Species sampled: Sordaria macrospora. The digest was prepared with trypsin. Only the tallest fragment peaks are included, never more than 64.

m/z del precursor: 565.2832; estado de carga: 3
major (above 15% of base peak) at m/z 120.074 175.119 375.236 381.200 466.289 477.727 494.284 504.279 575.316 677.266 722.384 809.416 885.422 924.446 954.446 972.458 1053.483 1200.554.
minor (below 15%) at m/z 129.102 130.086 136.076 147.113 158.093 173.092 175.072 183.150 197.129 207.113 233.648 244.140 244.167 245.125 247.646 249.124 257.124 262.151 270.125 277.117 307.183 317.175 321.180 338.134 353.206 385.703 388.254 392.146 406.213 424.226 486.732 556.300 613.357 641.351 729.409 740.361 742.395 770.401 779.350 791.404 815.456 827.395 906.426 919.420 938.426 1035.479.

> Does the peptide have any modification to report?
Nope.

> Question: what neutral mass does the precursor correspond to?
1692.828 Da, from (m/z − 1.00728) × 3.

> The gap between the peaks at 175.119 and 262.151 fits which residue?
The spacing of 87.032 matches serine (S), whose residue mass is 87.032.

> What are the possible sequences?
{"RSHIFEDSFAEISR": "high"}

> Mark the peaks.
158.09 y1-NH3; 175.12 y1; 244.14 b2; 245.13 y2-NH3; 247.65 b4^2; 249.12 internal FE-CO; 262.15 y2; 277.12 internal FE; 321.18 b5^2; 353.21 a3; 375.24 y3; 381.20 b3; 385.70 b6^2; 392.15 internal FED; 466.29 a4; 477.73 b8-H2O^2; 486.73 b8^2; 494.28 b4; 504.28 y4; 575.32 y5; 613.36 a5; 641.35 b5; 722.38 y6; 770.40 b6; 791.40 y7-H2O; 809.42 y7; 885.42 b7; 906.43 y8-H2O; 924.45 y8; 954.45 b8-H2O; 972.46 b8; 1035.48 y9-H2O; 1053.48 y9; 1200.55 y10